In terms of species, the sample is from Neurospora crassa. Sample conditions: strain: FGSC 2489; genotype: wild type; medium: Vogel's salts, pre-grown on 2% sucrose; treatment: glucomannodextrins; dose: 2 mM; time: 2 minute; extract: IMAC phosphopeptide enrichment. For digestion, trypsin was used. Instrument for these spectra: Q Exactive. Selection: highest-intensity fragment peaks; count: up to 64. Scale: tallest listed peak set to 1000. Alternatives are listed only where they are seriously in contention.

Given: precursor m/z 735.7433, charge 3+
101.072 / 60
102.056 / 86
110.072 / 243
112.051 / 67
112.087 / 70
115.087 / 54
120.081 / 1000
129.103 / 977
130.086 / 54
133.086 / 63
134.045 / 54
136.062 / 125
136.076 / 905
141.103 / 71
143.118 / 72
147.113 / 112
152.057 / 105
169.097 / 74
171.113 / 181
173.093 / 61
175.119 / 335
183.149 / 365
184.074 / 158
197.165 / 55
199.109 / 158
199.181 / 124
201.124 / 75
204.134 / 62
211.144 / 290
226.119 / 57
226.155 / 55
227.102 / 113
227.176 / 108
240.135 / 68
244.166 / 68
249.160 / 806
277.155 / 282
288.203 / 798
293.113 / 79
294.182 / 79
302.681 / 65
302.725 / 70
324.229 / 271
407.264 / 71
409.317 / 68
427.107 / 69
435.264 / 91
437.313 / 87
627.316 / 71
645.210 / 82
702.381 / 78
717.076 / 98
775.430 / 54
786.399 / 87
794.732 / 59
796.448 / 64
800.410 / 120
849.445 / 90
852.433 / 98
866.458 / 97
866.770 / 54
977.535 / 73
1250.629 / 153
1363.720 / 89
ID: LYEPILLLGTDKFAEVDIR
Estimated probability: 90%
Calculated mass: 2204.2093 Da
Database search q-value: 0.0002
Species: Neurospora crassa
Neutral mass: 2204.208 Da
Ions assigned: [(175.12, "y1"), (288.20, "y2"), (702.38, "y6"), (849.45, "y7"), (977.54, "y8"), (1250.63, "y11"), (1363.72, "y12"), (277.16, "b2"), (249.16, "a2"), (143.12, "int LG-CO"), (171.11, "int LG"), (183.15, "int PI-CO"), (199.11, "int EP-CO"), (199.18, "int IL-CO"), (211.14, "int PI"), (227.10, "int EP"), (227.18, "int IL"), (293.11, "int YE"), (324.23, "int PIL"), (437.31, "int PILL"), (102.06, "Imm-E"), (112.09, "Imm-R-NH3"), (120.08, "Imm-F"), (136.08, "Imm-Y")]